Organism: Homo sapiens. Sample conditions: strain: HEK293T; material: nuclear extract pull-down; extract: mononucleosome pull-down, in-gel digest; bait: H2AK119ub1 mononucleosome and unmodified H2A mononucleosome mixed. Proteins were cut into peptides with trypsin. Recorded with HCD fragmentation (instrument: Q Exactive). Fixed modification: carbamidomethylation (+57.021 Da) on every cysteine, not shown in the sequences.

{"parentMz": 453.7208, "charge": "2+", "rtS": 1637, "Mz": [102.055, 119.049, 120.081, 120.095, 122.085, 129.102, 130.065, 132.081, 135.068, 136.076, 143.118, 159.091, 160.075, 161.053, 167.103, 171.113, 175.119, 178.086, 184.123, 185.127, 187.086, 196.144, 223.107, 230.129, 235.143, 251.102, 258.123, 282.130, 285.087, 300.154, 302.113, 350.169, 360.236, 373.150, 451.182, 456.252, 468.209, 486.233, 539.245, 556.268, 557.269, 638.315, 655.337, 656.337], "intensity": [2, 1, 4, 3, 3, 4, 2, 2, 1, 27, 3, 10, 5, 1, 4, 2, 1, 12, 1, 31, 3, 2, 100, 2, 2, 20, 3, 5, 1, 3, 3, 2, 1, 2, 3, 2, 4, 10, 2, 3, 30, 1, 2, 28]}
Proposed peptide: SYVAWDR(+10)
Match probability: 98%
Modifications: a heavy SILAC label on R7
Chemical formula: C35[13C]6H57N7[15N]4O12
Calculated mass: 905.4271 Da
From protein: DNA-dependent protein kinase catalytic subunit (PRKDC, P78527)
Protein's organism: Homo sapiens
Measured neutral mass: 905.427 Da
Order not fixed by the main ion series: S1-Y2
Annotation: 185.127 y1, 300.154 y2, 486.233 y3, 557.269 y4, 656.337 y5, 251.102 b2, 350.169 b3, 223.107 a2, 143.118 int VA-CO, 171.113 int VA, 230.129 int AW-CO, 258.123 int AW, 302.113 int WD, 373.150 int AWD, 136.076 immonium Y, 159.091 immonium W